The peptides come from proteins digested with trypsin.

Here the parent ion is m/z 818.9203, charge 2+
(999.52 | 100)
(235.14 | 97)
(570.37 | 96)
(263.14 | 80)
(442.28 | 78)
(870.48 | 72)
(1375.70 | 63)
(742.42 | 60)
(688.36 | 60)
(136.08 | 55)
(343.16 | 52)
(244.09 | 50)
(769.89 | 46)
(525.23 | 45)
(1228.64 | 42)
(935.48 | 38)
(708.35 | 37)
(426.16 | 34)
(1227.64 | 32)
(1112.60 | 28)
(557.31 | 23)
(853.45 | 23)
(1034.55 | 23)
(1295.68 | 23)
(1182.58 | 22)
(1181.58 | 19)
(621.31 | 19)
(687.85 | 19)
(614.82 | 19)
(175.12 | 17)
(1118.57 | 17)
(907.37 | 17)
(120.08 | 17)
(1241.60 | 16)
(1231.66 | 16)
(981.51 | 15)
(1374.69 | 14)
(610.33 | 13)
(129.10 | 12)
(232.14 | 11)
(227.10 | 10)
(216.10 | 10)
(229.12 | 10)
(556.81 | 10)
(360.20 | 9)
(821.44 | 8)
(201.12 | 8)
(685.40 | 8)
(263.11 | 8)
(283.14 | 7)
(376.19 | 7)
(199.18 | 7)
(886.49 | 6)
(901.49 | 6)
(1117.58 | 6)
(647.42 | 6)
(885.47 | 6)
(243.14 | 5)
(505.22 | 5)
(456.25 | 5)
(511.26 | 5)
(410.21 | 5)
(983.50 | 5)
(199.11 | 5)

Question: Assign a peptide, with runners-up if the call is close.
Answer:
1) VYFDIEQGDKPLGR | 0.99

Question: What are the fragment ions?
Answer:
y1 175.12
y2 232.14
y4 442.28
y5 570.37
y6 685.40
y7 742.42
y8 870.48
y9 999.52
y10 1112.60
y10++ 556.81
y11 1227.64
y12 1374.69
y12++ 687.85
b2 263.14
b3 410.21
b4 525.23
y8-NH3 853.45
y9-H2O 981.51
a2 235.14
int DI-CO 201.12
int DI 229.12
int IE 243.14
int FDI 376.19
int YFD 426.16
F immonium 120.08
Y immonium 136.08
y11 iso1 1228.64

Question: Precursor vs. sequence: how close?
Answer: The error is +0.2 ppm relative to the theoretical m/z of 818.9201.

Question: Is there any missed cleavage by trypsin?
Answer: No missed sites.

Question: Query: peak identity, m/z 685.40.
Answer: The signal at m/z 685.40 corresponds to y6, namely the last 6 residues (DKPLGR), charge 1+.